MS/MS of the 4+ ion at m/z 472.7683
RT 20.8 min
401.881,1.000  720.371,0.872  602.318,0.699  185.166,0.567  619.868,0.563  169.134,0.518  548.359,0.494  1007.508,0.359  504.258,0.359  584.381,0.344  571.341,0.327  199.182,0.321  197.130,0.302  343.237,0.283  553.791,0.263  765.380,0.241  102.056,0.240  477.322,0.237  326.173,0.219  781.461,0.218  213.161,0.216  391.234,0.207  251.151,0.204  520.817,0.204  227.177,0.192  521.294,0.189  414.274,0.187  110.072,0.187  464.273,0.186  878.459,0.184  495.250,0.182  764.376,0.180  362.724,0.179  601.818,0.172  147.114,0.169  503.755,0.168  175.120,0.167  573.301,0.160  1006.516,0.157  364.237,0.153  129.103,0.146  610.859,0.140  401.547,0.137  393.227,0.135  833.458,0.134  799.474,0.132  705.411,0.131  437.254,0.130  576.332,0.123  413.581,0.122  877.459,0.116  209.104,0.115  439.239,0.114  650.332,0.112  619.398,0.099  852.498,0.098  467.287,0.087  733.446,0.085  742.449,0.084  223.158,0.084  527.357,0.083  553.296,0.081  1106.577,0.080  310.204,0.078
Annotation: 175.120 y1 +R, 464.273 y8^2+, 520.817 y9^2+ +L, 571.341 y10^2+ +T, 619.868 y11^2+ +P, 413.581 y11^3+, 209.104 b2 +HA, 393.227 b4 +LA, 650.332 b7 +AGE, 610.859 y11-18^2+, 102.056 imm(E), 110.072 imm(H)
Match: HALAAGEPTLLREPLSGR
Estimated confidence: 90%
Modified residues: none | Theoretical neutral mass: 1887.0326 Da | Precursor error: +6.1 ppm | Matched intensity: 17% | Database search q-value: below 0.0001 | Protein: Glucokinase (DEACI_0420, A0A8S0WLI4) | Residues: 205-222 | Observed mass: 1887.044 Da | Order not shown by the fragments: H1-A2, L3-A4, A5-E7, L11-G17

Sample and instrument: The analysed material came from Acididesulfobacillus acetoxydans. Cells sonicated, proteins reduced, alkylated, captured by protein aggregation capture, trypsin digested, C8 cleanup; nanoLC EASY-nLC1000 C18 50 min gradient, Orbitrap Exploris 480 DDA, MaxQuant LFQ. The sample: strain: DSM 29876; material: cells; medium: anoxic basal medium with glycerol and yeast extract; time: mid-exponential phase; treatment: nitrate as electron acceptor (20 mM nitrate). Peptides were produced with trypsin as the protease. How were the spectra acquired? On Orbitrap Exploris 480, using HCD.